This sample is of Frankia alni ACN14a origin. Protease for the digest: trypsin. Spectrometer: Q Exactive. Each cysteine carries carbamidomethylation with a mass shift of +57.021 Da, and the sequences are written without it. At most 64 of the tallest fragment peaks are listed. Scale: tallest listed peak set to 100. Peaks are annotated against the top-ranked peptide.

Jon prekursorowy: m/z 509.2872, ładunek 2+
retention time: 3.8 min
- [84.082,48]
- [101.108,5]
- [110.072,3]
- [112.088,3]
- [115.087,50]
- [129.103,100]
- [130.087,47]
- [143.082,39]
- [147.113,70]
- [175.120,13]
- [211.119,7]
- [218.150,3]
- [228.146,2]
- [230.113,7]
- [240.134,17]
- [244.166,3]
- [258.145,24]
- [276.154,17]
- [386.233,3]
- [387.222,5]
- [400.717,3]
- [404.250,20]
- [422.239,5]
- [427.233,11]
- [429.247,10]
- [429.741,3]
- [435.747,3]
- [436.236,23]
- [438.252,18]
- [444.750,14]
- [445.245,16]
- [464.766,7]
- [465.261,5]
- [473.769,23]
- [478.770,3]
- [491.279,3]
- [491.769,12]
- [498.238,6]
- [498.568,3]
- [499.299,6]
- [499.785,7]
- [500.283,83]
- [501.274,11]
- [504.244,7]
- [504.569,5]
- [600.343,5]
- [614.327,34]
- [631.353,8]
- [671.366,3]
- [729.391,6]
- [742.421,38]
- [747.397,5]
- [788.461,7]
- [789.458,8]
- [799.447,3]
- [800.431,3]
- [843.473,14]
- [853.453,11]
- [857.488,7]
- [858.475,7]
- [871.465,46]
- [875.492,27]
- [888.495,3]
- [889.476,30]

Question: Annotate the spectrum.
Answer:
immonium K-17	84.08
immonium K	101.11
immonium R-17	112.09
a(2)	115.09
y(1)-18	129.10
y(1)-17	130.09
b(2)	143.08
y(1)	147.11
b(3)	230.11
y(2)-18	258.15
y(2)	276.15
y(3)-17	387.22
y(3)	404.25
b(8)-18^2	427.23
y(7)-18^2	429.25
y(7)-17^2	429.74
b(8)^2	436.24
y(7)^2	438.25
y(8)-18^2	464.77
y(8)-17^2	465.26
y(8)^2	473.77
b(5)	499.30
precursor-18^2	500.28
b(6)	614.33
b(7)	742.42
y(6)	788.46
a(8)	843.47
b(8)-18	853.45
y(7)-18	857.49
y(7)-17	858.48
b(8)	871.47
y(7)	875.49

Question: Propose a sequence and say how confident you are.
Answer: AASLRDKEK
Posterior probability: 99%

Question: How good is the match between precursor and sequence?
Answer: Theoretical m/z 509.2880; mass error -1.6 ppm.

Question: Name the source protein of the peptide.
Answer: ATP-dependent protease, Hsp 100, part of multi-chaperone system with DnaK, DnaJ, and GrpE (clpB, Q0RB85), residues 444 to 452.

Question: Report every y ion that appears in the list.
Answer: y1, y2, y3, y6, y7 and y8.